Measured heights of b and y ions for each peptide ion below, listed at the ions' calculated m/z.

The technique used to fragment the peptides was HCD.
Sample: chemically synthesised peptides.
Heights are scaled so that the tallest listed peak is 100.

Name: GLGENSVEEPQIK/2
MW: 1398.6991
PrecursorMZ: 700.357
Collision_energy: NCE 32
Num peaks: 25
147.113 10 y(1)
171.113 22 b(2)
228.134 19 b(3)
260.197 11 y(2)
357.177 6 b(4)
388.255 3 y(3)
421.735 1 y(7)^2+
465.251 1 y(8)^2+
471.220 2 b(5)
485.308 100 y(4)
558.252 2 b(6)
586.793 1 y(10)^2+
614.351 21 y(5)
657.320 2 b(7)
671.846 1 y(12)^2+
743.393 58 y(6)
786.363 1 b(8)
842.462 28 y(7)
915.405 1 b(9)
929.494 28 y(8)
1043.537 27 y(9)
1140.517 1 b(11)
1172.579 3 y(10)
1229.601 14 y(11)
1253.601 1 b(12)

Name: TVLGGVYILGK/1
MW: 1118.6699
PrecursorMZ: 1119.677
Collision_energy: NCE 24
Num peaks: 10
430.302 31 y(4)
593.366 67 y(5)
690.382 69 b(7)
692.434 12 y(6)
749.456 13 y(7)
803.466 100 b(8)
806.477 39 y(8)
916.550 94 b(9)
919.561 32 y(9)
973.572 26 b(10)

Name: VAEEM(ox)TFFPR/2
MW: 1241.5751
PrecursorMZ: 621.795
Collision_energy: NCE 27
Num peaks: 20
171.113 75 b(2)
175.119 10 y(1)
272.172 100 y(2)
300.155 21 b(3)
407.699 5 y(6)^2+
419.240 75 y(3)
429.198 10 b(4)
472.221 11 y(7)^2+
536.742 10 y(8)^2+
566.309 37 y(4)
572.261 18 y(9)^2+
576.233 4 b(5)
667.356 54 y(5)
677.281 3 b(6)
814.392 41 y(6)
824.349 5 b(7)
943.434 44 y(7)
971.418 4 b(8)
1072.477 56 y(8)
1143.514 26 y(9)

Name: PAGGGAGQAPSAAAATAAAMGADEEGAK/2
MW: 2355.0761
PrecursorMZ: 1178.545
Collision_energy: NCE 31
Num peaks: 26
147.113 8 y(1)
226.119 6 b(3)
275.171 21 y(3)
340.162 8 b(5)
404.214 7 y(4)
411.199 26 b(6)
468.220 7 b(7)
533.257 10 y(5)
596.279 59 b(8)
648.284 11 y(6)
667.316 79 b(9)
776.342 43 y(8)
907.383 42 y(9)
922.438 8 b(12)
978.420 41 y(10)
993.475 7 b(13)
1049.457 35 y(11)
1120.494 22 y(12)
1221.542 37 y(13)
1292.579 28 y(14)
1363.616 36 y(15)
1434.653 27 y(16)
1505.690 7 y(17)
1592.722 7 y(18)
1689.775 100 y(19)
1760.812 34 y(20)

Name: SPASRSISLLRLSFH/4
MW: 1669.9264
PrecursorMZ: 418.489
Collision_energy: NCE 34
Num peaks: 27
156.077 77 y(1)
185.092 6 b(2)
250.135 2 b(5)^2+
256.129 1 b(3)
303.145 4 y(2)
350.193 1 b(7)^2+
386.727 2 y(6)^2+
390.177 3 y(3)
427.926 4 b(12)^3+
443.269 2 y(7)^2+
443.598 1 y(11)^3+
472.609 18 y(12)^3+
486.785 7 y(8)^2+
496.288 100 y(13)^3+
499.262 1 b(5)
503.261 3 y(4)
528.639 22 y(14)^3+
543.327 2 y(9)^2+
586.843 2 y(10)^2+
641.385 12 b(12)^2+
659.362 2 y(5)
699.378 2 b(7)
708.410 1 y(12)^2+
743.928 4 y(13)^2+
772.446 3 y(6)
885.531 1 y(7)
972.562 3 y(8)

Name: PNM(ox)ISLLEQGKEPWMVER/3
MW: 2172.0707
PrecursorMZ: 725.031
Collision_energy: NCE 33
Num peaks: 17
175.119 51 y(1)
212.103 100 b(2)
304.162 11 y(2)
359.138 23 b(3)
403.230 9 y(3)
472.222 8 b(4)
630.314 8 y(10)^2+
672.339 6 b(6)
694.835 8 y(11)^2+
751.377 26 y(12)^2+
817.403 90 y(6)
851.435 52 y(14)^2+
907.977 20 y(15)^2+
946.445 37 y(7)
981.495 41 y(16)^2+
1038.516 34 y(17)^2+
1131.562 11 y(9)

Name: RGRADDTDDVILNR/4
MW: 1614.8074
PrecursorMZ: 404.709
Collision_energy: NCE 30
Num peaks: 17
175.119 6 y(1)
185.619 1 b(3)^2+
201.627 1 y(3)^2+
258.169 1 y(4)^2+
278.651 5 b(5)^2+
289.162 7 y(2)
336.165 8 b(6)^2+
386.688 2 b(7)^2+
402.246 32 y(3)
444.202 14 b(8)^2+
501.715 100 b(9)^2+
515.330 16 y(4)
551.250 12 b(10)^2+
556.295 1 b(5)
607.792 1 b(11)^2+
614.398 1 y(5)
1002.424 1 b(9)

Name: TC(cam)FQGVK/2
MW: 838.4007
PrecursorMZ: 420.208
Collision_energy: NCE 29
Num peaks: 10
147.113 16 y(1)
246.181 2 y(2)
262.086 30 b(2)
303.203 19 y(3)
369.684 21 y(6)^2+
409.154 2 b(3)
431.261 11 y(4)
578.330 100 y(5)
594.234 2 b(5)
738.360 39 y(6)

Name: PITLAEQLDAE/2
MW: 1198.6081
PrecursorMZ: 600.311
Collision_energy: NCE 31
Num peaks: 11
148.060 100 y(1)
211.144 13 b(2)
219.098 43 y(2)
312.192 16 b(3)
334.124 7 y(3)
425.276 11 b(4)
496.313 17 b(5)
625.356 20 b(6)
753.414 28 b(7)
866.498 5 b(8)
981.525 16 b(9)

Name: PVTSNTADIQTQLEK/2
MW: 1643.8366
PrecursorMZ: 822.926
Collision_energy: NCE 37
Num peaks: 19
147.113 18 y(1)
197.128 100 b(2)
276.155 20 y(2)
298.176 42 b(3)
385.208 8 b(4)
389.239 28 y(3)
517.298 21 y(4)
618.346 48 y(5)
746.404 30 y(6)
786.363 24 b(8)
859.488 36 y(7)
899.447 9 b(9)
974.515 35 y(8)
1027.505 3 b(10)
1045.552 36 y(9)
1146.600 24 y(10)
1260.643 12 y(11)
1347.675 15 y(12)
1448.723 21 y(13)

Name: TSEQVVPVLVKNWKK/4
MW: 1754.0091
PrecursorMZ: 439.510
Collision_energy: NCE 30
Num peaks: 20
147.113 25 y(1)
189.087 5 b(2)
268.169 2 y(6)^3+
275.208 6 y(2)
318.130 3 b(3)
371.238 18 y(9)^3+
401.750 2 y(6)^2+
404.261 1 y(10)^3+
446.188 36 b(4)
458.292 16 y(7)^2+
461.287 4 y(3)
507.827 10 y(8)^2+
545.257 37 b(5)
556.353 100 y(9)^2+
575.330 7 y(4)
605.887 4 y(10)^2+
703.425 14 y(5)
802.493 12 y(6)
915.577 21 y(7)
1014.646 4 y(8)